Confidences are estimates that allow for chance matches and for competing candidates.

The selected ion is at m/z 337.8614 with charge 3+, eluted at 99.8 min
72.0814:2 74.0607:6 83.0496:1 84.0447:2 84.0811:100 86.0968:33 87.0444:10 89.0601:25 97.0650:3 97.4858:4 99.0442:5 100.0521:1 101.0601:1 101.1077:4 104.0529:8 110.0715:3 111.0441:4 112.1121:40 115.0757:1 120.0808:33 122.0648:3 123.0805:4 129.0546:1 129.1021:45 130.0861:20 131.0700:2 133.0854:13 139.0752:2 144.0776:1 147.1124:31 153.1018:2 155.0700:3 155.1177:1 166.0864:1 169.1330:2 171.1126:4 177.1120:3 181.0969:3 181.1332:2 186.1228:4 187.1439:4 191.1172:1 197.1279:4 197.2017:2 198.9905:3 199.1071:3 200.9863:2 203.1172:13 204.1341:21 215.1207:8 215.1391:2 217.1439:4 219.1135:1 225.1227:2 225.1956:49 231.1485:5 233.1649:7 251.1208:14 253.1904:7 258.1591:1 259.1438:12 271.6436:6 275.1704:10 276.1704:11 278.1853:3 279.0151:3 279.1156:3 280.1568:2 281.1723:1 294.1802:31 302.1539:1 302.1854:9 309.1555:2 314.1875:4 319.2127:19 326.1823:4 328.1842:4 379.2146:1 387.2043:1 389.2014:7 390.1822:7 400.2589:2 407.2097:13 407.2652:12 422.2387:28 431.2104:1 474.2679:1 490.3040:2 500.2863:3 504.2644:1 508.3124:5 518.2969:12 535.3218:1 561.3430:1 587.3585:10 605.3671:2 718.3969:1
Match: KFMPTLFK
Probability: 0.99
Other candidates: none in contention
Theoretical neutral mass: 1010.5623 Da
Matched intensity: 51%
Bond coverage: 6 of 7
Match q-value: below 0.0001
From protein: V-type proton ATPase subunit H (VMA13, P41807)
Residues: 209-216
Protein's organism: Saccharomyces cerevisiae
Observed mass: 1010.562 Da
Stretches of unproven order: K1-F2
Fragment assignments:
ion	m/z
immonium K-NH3	84.08
y1-H2O	129.10
immonium L/I	86.10
immonium F	120.08
y2	294.18
y1	147.11
y3 2+	204.13
y1-NH3	130.09
b3	407.21
y3	407.27
b2-NH3	259.14
b2	276.17
y5-H2O	587.36
immonium M	104.05
b3-H2O	389.20
b3-NH3	390.18
y1 2+	74.06
y4	508.31
a1	101.11
y5	605.37
y4-H2O	490.30
b2-H2O	258.16
b4	504.26
a3	379.21
b6	718.40

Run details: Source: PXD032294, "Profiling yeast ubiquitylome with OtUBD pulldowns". Sample species: Saccharomyces cerevisiae. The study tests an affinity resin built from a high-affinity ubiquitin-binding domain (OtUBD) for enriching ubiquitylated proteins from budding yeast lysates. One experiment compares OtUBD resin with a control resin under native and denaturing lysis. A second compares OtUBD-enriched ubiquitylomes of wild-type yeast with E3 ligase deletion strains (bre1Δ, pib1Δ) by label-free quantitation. Experimental condition: material: whole cell lysate, affinity pulldown eluate; medium: YPD; time: mid-exponential phase. For digestion, trypsin was used. The instrument was Q Exactive.